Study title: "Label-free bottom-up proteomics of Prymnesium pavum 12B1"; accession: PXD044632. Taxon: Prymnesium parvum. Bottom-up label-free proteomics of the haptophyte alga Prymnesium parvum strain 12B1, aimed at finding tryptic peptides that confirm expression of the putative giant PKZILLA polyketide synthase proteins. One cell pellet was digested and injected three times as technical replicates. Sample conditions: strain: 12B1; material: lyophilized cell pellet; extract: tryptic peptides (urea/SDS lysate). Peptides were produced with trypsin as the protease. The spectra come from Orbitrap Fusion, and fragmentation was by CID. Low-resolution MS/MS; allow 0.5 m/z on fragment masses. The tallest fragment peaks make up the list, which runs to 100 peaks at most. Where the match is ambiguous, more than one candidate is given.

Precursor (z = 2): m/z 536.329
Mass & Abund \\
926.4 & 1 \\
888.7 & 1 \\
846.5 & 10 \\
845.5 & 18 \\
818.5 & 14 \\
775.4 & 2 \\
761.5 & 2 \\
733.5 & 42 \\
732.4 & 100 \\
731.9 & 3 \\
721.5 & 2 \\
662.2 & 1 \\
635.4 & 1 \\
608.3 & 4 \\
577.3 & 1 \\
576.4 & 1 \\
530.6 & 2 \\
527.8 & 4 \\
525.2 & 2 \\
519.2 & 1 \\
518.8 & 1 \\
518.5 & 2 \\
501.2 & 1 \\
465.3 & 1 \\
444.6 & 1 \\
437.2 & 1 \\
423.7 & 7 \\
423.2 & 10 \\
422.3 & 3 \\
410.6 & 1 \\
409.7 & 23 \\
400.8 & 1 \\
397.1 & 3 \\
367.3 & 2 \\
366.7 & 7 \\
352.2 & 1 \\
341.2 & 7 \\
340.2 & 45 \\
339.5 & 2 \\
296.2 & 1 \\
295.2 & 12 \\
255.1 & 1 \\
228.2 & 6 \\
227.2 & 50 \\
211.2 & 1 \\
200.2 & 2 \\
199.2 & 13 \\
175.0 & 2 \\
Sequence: LLIPVFVDR
ID confidence: probable
Modified residues: none; Calculated mass: 1070.6488 Da; Backbone bonds with an ion: 2 of 8; Source protein: TIR domain-containing protein (AB1Y20_005755, A0AB34J0N1); Position in protein: 1530-1538; Species: Prymnesium parvum; Measured neutral mass: 1070.643 Da
Annotation: 732.4 (y6+) | 227.2 (b2+) | 340.2 (b3+) | 733.5 (y6+ isotope) | 845.5 (y7+) | 199.2 (a2+) | 423.2 (y7++) | 846.5 (y7+ isotope) | 366.7 (y6++) | 518.5 (b5-H2O+)